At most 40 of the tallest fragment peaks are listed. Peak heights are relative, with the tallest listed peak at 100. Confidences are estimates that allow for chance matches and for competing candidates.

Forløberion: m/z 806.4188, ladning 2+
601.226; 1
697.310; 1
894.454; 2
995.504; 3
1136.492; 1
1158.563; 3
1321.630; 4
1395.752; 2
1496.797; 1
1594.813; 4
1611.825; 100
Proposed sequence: DTHEK[hydroxyisobutyryl]QDTLVALR [0.40]
Identified fragments:
  697.310 b5
  1395.752 y11
  1496.797 y12
  1611.825 precursor

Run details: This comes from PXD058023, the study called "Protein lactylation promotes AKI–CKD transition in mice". Taxon: Mus musculus. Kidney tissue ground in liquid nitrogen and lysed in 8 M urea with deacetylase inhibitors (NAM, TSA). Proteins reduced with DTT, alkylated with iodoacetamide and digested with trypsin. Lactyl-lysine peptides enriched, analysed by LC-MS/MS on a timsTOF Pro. The sample: material: kidney. The protease here was trypsin. The instrument was timsTOF Pro. Charge deconvolution was applied to those fragments whose charge was readable.